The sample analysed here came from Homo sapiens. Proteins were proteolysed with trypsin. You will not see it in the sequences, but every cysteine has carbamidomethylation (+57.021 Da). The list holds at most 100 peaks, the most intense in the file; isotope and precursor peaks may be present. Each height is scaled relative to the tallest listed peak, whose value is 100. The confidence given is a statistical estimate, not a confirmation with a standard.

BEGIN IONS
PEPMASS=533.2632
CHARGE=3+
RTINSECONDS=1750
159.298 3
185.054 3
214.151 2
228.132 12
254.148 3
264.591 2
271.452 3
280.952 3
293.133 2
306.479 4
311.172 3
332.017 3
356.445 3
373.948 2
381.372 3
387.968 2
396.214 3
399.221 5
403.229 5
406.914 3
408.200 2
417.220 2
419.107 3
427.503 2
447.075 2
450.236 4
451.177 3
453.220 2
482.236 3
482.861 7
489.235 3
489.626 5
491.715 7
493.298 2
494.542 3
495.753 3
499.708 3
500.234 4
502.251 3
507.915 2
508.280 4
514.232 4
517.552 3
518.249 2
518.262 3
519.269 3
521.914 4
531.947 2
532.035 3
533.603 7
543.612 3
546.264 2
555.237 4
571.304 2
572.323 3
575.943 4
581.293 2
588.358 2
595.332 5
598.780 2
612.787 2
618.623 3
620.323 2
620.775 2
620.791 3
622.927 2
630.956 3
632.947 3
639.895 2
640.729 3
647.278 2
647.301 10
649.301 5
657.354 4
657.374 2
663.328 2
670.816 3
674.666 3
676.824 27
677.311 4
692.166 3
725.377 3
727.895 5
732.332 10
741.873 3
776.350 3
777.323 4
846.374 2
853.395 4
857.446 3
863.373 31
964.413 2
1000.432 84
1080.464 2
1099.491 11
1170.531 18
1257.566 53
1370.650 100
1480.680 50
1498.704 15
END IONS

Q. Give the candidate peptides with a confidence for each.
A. VQISAVHSEEDIDR
Confidence: very strong, 99%

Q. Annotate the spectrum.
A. b2 (228.132); y3 (403.229); y8-H2O^2+ (491.715); y4 (518.262); y11-NH3^2+ (620.775); y5 (647.301); y12-H2O^2+ (676.824); y12-NH3^2+ (677.311); y6 (776.350); y7 (863.373); y8 (1000.432); y9 (1099.491); y10 (1170.531); y11 (1257.566); y12 (1370.650); y13-H2O (1480.680); y13 (1498.704)

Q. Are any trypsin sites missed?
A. No, none.

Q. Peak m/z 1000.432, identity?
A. m/z 1000.432 is assigned as y8, that is, the last 8 residues (HSEEDIDR), charge 1+.